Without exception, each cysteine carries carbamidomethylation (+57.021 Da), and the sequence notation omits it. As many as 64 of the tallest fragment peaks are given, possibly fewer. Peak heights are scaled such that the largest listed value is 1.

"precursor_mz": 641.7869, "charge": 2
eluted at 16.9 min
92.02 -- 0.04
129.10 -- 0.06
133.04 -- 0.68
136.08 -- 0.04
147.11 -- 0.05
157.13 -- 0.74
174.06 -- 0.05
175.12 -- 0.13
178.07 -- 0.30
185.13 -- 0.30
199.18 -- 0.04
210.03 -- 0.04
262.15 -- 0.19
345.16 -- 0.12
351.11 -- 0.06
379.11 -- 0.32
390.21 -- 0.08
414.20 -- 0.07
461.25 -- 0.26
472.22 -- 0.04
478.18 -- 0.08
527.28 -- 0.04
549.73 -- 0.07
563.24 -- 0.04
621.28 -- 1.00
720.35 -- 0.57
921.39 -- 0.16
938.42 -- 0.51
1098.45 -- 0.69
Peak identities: {"175.12": "y_1 +R", "262.15": "y_2 +S", "390.21": "y_3 +Q", "461.25": "y_4 +A", "621.28": "y_5 +C", "720.35": "y_6 +V", "938.42": "y_7 +W[Dioxidation]", "1098.45": "y_8 +C", "549.73": "y_8++", "185.13": "b_2 +AL", "345.16": "b_3 +C", "921.39": "y_7-NH3", "157.13": "a_2", "351.11": "CW[Dioxidation]-CO internal", "379.11": "CW[Dioxidation] internal", "133.04": "immonium C(cam)"}
Assignment: ALCW[Dioxidation]VCAQSR - good
Calculated mass: 1281.5594 Da | Precursor error: -0.1 ppm | Explained intensity: 87% | Backbone bonds with an ion: 8 of 9 | Source protein: E3 ubiquitin-protein ligase TRIM21 (TRIM21, P19474)

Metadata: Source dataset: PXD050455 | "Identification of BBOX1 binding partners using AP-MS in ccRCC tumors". Sample organism: Homo sapiens. Experimental condition: material: cell-derived xenograft tumor; extract: HA-agarose immunoprecipitate, tryptic digest. The proteins were cleaved with trypsin. Fragment spectra were generated by HCD and measured on Q Exactive HF.